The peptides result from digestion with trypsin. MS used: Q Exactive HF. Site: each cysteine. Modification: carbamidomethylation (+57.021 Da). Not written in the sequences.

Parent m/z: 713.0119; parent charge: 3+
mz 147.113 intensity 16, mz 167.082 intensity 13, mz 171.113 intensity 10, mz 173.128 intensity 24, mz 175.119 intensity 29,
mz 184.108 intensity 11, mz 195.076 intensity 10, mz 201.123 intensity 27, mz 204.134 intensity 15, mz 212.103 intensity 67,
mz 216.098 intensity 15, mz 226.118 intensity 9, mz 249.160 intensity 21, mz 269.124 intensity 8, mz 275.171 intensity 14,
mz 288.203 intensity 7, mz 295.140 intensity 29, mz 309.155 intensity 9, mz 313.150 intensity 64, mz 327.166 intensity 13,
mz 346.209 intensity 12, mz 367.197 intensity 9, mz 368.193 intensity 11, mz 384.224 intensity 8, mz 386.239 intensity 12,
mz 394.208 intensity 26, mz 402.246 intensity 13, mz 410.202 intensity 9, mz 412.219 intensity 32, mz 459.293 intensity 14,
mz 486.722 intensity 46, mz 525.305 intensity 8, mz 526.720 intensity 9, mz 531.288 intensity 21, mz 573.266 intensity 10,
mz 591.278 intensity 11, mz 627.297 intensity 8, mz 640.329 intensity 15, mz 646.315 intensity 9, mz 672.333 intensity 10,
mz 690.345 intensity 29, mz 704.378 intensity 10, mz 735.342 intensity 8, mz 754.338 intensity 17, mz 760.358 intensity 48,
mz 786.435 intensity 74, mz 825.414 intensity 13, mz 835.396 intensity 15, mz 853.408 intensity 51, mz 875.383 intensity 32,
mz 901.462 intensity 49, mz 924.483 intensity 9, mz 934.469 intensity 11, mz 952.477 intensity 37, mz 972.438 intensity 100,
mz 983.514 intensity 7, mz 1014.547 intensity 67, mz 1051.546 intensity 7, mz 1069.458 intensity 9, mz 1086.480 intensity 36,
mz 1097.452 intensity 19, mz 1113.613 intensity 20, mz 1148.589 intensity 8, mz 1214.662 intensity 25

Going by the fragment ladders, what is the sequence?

Precursor: m/z 713.0119; charge: 3+; neutral mass: 2136.014 Da.

y ladder, read from the C-terminal end, beginning with water plus a proton (19.018):
y1 175.119: +156.101 = R
y2 288.203: +113.084 = L/I
y3 402.246: +114.043 = N
y4 531.288: +129.042 = E
y5 646.315: +115.027 = D
y6 760.358: +114.043 = N
y7 875.383: +115.025 = D
y8 972.438: +97.055 = P
y9 1086.480: +114.042 = N
Spacing between the final y ion and MH+: 1050.54 = a stretch of undetermined residues

b ladder as read from the N-terminus, with a proton (1.007) as the base:
b 690.345: +689.338 = a stretch of undetermined residues
b 853.408: +163.063 = Y
b 952.477: +99.069 = V
b 1051.546: +99.069 = V

Combined: (689.338 Da)YVVNPDNDENLR. These steps give only the mass of each gap. L is written for L/I.

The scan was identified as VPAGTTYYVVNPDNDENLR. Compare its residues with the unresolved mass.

The gap of 689.338 is VPAGTTY, calculated 689.338.
Total: 2136.012 Da calculated, 2136.014 Da from the precursor.

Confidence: very high
Fragment assignments: 175.119 is y1, 288.203 is y2, 402.246 is y3, 531.288 is y4, 646.315 is y5, 760.358 is y6, 875.383 is y7, 972.438 is y8, 486.722 is y8(2+), 1086.480 is y9, 690.345 is b7, 853.408 is b8, 952.477 is b9, 1051.546 is b10, 1069.458 is y9-NH3, 672.333 is b7-H2O, 835.396 is b8-H2O, 934.469 is b9-H2O, 825.414 is a8, 924.483 is a9, 226.118 is int(PAG), 327.166 is int(PAGT), 591.278 is int(PAGTTY)